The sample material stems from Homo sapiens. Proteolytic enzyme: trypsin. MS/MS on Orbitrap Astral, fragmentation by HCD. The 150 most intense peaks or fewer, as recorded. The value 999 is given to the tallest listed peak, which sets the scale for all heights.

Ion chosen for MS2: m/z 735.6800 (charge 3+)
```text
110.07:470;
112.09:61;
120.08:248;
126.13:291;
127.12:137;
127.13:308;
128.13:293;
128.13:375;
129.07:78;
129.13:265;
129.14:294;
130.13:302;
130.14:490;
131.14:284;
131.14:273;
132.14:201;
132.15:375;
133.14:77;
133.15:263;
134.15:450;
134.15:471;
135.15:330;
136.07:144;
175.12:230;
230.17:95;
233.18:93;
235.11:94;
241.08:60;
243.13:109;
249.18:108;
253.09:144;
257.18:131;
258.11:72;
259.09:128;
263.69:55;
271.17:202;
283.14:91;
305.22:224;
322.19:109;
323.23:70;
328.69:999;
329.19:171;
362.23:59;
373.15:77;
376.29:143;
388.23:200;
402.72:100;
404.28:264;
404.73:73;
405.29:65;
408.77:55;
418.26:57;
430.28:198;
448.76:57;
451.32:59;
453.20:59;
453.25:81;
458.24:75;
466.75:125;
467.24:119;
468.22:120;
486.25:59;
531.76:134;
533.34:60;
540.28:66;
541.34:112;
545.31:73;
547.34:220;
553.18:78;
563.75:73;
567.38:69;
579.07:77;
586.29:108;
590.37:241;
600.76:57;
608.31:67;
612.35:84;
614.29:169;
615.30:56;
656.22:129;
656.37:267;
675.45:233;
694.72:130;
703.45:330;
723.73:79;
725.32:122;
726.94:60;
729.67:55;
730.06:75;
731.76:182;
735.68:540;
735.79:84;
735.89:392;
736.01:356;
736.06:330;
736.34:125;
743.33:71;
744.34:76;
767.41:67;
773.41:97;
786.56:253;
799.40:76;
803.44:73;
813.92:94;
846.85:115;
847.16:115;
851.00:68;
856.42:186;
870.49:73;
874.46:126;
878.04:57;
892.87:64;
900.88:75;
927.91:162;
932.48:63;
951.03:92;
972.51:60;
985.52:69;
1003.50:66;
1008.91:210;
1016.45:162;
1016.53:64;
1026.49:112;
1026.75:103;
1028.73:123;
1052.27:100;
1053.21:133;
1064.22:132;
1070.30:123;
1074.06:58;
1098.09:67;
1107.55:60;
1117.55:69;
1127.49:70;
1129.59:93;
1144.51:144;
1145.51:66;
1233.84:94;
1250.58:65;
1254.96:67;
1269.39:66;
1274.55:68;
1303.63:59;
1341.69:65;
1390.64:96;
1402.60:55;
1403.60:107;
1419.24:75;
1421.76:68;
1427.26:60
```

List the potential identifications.
  [TMTpro]-VHDFEEQC[Carbamidomethyl]IEEYFR	0.99

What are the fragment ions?
immonium H	110.07
immonium R-NH3	112.09
immonium F	120.08
reporter	126.13
reporter	127.12
reporter	127.13
reporter	128.13
reporter	128.13
reporter	129.13
reporter	129.14
reporter	130.13
reporter	130.14
reporter	131.14
reporter	131.14
reporter	132.14
reporter	132.15
reporter	133.14
reporter	133.15
reporter	134.15
reporter	134.15
reporter	135.15
immonium Y	136.07
y1	175.12
b2^2	271.17
whole tag	305.22
y2	322.19
b3^2	328.69
b3^2 isotope	329.19
a1	376.29
b1	404.28
b1 isotope	405.29
b5^2	466.75
b5^2 isotope	467.24
y3-NH3	468.22
b2	541.34
y8-H2O^2	563.75
b7-H2O^2	586.29
y4	614.29
b3	656.37
y5-H2O	725.32
parent-H2O^3	729.67
parent^3	735.68
parent^3 isotope	736.01
parent^3 2nd isotope	736.34
y5	743.33
b4	803.44
y6	856.42
y13-NH3^2	892.87
b5	932.48
y7	1016.45
y8-NH3	1127.49
y8	1144.51
y8 isotope	1145.51
y10	1402.60

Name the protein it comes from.
Transient receptor potential cation channel subfamily M member 3 (TRPM3, Q9HCF6), residues 1216 to 1229.

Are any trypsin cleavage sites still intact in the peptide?
No.

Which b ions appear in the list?
b1, b2, b3, b4 and b5.